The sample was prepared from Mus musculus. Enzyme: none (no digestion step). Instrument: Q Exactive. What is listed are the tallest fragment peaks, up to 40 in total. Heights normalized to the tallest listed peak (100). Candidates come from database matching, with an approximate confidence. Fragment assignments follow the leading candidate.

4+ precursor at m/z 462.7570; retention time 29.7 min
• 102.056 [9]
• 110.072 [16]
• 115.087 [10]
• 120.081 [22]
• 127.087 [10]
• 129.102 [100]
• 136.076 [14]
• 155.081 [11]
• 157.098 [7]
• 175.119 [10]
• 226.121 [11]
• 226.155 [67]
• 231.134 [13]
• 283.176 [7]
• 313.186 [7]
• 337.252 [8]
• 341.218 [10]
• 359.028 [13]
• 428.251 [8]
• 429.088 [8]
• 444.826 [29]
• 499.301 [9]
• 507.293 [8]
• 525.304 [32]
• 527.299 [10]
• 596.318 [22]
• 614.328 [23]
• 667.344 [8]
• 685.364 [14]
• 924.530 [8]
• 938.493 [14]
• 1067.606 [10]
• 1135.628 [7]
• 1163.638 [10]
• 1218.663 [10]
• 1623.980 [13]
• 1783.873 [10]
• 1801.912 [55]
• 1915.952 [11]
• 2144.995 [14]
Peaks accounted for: 341.22 [y3 +PKP], 428.25 [y4 +S], 525.30 [y5 +P], 938.49 [y9], 1163.64 [y11 +PK], 155.08 [b2 +GP], 283.18 [b3 +K], 527.30 [b5 +PF], 614.33 [b6 +S], 685.36 [b7 +A], 1135.63 [b11], 226.16 [y2-H2O], 507.29 [y5-H2O], 596.32 [b6-H2O], 1218.66 [b12-H2O], 127.09 [a2], 499.30 [a5], 313.19 [internal-SPK], 120.08 [F immonium]
What it could be:
  GPKPFSAPKPQTSPSPKP, confident
Molecular formula: C85H134N22O24
Calculated mass: 1846.9941 Da
Explained intensity: 44%
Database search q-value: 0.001
Source protein: Adenylyl cyclase-associated protein 1 (Cap1, P40124)
Taxon: Mus musculus
Measured neutral mass: 1846.999 Da
Stretches of unproven order: G1-P2, P4-F5, P8-K9, P10-Q11, T12-S13, P16-P18